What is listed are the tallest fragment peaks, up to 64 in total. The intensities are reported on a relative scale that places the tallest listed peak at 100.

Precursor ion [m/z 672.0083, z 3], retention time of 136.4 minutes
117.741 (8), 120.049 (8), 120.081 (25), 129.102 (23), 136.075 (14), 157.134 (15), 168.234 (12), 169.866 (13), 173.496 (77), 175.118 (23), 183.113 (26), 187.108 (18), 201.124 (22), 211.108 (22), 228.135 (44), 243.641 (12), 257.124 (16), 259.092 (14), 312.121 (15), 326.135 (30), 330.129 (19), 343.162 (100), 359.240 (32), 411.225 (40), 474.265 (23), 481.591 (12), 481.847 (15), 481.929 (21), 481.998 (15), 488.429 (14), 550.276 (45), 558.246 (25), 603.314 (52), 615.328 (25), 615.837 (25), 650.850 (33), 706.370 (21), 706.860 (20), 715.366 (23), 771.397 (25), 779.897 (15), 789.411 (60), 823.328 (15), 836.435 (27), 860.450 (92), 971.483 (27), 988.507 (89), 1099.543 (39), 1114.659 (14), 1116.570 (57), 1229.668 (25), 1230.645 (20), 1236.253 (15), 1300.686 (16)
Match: LNDLEEALQQAK(cm)EDLAR (prob. 75%); alternatively something unlisted (prob. 25%)
Interpreted peaks:
- 175.118: y1
- 211.108: b2-NH3
- 228.135: b2
- 257.124: int QQ
- 259.092: int EE
- 312.121: int EEA-H2O
- 326.135: b3-NH3
- 330.129: int EEA
- 343.162: b3
- 359.240: y3
- 474.265: y4
- 550.276: y9-NH3^2+
- 603.314: y5
- 615.328: y10^2+
- 650.850: y11^2+
- 706.370: b12^2+
- 706.860: y12-NH3^2+
- 715.366: y12^2+
- 771.397: y6-H2O
- 779.897: y13^2+
- 789.411: y6
- 836.435: y14^2+
- 860.450: y7
- 971.483: y8-NH3
- 988.507: y8
- 1099.543: y9-NH3
- 1116.570: y9
- 1229.668: y10
- 1300.686: y11

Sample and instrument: The specimen is from Homo sapiens. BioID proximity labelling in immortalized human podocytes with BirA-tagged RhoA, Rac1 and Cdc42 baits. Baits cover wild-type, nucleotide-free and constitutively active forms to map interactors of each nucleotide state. The sample: material: immortalized podocytes, streptavidin pulldown. Proteins were proteolysed with trypsin. The instrument was Orbitrap Fusion.